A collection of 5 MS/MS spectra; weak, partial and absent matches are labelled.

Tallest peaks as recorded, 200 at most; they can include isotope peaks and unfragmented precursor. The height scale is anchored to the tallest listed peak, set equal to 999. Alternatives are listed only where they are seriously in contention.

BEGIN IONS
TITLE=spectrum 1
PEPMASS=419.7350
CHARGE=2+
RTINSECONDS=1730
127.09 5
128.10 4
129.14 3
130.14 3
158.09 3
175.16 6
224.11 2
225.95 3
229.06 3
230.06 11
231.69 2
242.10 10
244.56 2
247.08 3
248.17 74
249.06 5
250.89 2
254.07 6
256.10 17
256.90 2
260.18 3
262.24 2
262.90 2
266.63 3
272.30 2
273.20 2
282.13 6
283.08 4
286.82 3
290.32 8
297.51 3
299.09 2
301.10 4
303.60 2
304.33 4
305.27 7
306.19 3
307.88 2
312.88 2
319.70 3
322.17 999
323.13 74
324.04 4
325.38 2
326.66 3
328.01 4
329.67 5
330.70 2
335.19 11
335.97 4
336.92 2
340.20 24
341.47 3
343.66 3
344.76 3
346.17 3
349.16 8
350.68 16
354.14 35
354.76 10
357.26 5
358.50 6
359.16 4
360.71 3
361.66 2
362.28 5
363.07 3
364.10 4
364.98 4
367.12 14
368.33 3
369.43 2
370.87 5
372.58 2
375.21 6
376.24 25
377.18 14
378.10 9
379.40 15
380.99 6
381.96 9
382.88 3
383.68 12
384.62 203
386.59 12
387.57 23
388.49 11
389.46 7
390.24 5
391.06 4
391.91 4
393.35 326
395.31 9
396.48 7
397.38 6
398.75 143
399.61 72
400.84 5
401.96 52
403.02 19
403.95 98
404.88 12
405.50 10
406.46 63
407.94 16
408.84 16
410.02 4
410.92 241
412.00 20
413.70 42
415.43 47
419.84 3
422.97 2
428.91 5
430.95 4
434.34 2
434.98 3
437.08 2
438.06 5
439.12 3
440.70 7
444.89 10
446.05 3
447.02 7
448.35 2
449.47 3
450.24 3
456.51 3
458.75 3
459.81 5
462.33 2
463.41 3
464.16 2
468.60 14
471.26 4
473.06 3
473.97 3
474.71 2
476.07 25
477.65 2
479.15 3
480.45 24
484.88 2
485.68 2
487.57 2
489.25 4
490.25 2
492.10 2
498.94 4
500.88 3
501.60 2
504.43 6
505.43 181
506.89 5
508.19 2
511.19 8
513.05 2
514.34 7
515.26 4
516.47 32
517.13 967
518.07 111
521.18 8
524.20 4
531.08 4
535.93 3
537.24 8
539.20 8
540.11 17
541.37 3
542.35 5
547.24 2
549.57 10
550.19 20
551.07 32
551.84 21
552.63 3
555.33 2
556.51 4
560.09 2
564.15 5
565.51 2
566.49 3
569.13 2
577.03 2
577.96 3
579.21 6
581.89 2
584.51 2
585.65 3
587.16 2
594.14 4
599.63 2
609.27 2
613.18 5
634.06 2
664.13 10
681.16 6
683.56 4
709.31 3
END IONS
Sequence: no reliable match

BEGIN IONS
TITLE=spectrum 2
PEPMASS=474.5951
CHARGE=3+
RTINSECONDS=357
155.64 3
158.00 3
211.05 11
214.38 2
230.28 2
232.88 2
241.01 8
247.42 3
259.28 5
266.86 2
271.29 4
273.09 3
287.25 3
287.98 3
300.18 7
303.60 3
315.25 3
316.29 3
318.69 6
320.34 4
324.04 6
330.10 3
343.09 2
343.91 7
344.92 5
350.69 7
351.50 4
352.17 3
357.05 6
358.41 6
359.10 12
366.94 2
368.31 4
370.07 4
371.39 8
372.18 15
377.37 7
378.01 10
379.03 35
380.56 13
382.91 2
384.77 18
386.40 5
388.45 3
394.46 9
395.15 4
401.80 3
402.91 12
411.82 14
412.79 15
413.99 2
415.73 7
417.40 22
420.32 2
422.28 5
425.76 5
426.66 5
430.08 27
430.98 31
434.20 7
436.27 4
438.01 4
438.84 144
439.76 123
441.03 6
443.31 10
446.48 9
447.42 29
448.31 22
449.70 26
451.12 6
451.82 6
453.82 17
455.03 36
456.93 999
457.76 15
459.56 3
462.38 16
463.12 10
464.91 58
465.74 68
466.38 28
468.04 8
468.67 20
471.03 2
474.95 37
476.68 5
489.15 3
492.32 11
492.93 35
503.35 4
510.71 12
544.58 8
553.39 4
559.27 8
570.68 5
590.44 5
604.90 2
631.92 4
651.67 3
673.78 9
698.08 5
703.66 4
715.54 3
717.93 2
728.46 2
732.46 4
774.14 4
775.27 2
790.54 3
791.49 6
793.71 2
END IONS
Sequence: no peptide assigned

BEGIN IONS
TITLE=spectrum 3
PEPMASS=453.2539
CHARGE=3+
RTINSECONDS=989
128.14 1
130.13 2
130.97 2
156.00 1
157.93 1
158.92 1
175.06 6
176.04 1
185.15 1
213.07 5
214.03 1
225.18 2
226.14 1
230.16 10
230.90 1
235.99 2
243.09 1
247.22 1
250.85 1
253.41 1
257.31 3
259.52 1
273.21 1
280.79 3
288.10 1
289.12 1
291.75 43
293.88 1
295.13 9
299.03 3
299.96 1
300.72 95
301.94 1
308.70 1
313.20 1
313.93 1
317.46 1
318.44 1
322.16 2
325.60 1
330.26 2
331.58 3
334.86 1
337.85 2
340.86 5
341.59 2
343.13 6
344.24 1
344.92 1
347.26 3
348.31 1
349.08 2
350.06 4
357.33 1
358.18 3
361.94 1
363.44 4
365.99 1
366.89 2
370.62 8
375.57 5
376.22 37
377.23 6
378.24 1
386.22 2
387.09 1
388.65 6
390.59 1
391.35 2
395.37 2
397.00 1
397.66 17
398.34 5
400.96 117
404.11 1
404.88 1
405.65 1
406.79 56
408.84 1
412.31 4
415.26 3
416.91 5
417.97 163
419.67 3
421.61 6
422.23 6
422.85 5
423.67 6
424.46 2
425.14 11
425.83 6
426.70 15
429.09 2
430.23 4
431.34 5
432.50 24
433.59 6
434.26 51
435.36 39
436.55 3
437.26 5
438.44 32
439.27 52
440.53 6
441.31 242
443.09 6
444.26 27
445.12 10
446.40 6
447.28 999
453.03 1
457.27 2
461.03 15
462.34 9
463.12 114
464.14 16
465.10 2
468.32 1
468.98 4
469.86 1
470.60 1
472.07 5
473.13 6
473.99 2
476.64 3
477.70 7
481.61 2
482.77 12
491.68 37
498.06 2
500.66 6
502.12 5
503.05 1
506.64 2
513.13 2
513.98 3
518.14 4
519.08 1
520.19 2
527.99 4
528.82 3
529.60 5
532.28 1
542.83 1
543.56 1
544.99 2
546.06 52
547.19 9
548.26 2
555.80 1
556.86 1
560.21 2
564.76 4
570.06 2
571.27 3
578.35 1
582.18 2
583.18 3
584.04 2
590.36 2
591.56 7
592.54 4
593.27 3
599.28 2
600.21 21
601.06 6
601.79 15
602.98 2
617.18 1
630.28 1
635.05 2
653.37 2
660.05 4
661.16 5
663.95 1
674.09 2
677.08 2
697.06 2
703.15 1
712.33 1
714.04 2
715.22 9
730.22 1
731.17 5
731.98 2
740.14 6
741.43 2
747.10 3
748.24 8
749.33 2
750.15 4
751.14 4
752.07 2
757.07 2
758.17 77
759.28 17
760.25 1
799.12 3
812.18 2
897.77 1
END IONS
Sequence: [TMT6plex]-ASGTPDHSK[TMT6plex]
Assignment confidence: tentative
Fragment annotation:
y3++: 300.72
y1: 376.22
y1 isotope: 377.23
y5++: 406.79
b7-H2O++: 439.27
precursor-H2O+++: 447.28
y2: 463.12
y2 isotope: 464.14
b8++: 491.68
b4: 546.06
b4 isotope: 547.19
y3: 600.21
y3 isotope: 601.06
b6: 758.17
b6 isotope: 759.28

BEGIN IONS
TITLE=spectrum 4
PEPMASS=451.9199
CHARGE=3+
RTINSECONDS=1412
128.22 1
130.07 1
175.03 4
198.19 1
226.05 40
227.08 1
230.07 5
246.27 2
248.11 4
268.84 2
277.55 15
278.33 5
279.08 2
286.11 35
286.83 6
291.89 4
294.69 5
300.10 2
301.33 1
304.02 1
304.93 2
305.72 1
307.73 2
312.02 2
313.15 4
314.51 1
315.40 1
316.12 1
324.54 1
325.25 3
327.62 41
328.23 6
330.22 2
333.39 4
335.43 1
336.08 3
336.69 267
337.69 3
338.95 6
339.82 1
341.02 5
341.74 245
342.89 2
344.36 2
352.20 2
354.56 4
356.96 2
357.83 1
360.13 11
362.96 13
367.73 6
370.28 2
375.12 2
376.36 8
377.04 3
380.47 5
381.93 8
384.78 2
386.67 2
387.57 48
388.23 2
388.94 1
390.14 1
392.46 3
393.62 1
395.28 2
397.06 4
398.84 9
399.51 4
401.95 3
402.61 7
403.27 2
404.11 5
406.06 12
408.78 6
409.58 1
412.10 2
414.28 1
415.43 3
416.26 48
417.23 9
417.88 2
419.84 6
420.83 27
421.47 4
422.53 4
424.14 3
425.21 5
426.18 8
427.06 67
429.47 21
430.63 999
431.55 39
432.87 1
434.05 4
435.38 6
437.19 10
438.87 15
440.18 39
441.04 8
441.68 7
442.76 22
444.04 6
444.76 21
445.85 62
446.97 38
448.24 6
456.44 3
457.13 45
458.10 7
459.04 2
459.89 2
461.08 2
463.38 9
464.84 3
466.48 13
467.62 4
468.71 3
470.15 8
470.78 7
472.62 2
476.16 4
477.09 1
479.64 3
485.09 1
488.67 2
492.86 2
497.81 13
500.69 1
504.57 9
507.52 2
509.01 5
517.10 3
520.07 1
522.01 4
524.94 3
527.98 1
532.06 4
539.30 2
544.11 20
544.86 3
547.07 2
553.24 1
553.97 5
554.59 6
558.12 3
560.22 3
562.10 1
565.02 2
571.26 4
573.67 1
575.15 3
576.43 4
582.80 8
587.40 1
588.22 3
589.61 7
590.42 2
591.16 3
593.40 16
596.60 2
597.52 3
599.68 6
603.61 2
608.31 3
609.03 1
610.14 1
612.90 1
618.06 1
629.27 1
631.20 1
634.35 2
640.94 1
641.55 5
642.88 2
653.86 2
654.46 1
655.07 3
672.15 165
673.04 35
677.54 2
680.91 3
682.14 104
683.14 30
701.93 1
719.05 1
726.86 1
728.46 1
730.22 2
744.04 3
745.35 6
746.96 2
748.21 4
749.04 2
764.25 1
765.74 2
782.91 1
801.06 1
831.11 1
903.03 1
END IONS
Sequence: unassigned

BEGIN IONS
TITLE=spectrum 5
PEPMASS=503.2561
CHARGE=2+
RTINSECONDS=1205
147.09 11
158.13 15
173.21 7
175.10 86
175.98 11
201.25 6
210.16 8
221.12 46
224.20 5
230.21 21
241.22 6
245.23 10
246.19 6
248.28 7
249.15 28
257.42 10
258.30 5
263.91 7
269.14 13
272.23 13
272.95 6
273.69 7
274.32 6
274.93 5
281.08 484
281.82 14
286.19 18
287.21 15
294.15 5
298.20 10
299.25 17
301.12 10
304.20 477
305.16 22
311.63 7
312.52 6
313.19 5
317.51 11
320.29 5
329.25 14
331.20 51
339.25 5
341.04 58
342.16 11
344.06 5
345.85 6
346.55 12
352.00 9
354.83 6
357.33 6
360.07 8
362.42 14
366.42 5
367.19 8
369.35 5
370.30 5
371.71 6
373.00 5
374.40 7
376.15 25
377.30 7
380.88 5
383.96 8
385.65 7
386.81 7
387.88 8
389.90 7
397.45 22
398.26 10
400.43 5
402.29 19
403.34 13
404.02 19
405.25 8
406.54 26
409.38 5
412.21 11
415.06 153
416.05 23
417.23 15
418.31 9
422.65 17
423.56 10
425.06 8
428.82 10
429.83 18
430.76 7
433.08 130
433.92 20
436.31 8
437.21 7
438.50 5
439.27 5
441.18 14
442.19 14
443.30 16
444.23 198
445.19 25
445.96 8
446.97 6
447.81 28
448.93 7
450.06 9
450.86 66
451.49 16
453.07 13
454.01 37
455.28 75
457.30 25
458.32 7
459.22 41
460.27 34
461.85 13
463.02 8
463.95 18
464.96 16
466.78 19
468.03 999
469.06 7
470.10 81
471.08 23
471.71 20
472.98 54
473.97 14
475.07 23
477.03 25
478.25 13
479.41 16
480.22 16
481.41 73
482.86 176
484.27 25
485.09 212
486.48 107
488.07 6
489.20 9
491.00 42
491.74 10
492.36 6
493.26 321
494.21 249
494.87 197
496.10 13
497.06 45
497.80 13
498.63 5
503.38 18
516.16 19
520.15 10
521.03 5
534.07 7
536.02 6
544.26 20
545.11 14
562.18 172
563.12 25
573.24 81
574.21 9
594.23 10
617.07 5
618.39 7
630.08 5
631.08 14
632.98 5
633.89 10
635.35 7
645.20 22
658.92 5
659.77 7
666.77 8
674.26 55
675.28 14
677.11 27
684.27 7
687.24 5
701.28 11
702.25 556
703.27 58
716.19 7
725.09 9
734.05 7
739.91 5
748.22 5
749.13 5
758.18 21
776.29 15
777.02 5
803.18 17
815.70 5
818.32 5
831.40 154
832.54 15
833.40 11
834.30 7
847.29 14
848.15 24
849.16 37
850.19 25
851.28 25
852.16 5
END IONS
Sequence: none found

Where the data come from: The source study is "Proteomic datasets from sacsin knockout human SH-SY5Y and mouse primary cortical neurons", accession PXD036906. Source species: Mus musculus. Digestion protease: trypsin. Fragmented by CID. Low-resolution MS/MS; allow 0.5 m/z on fragment masses.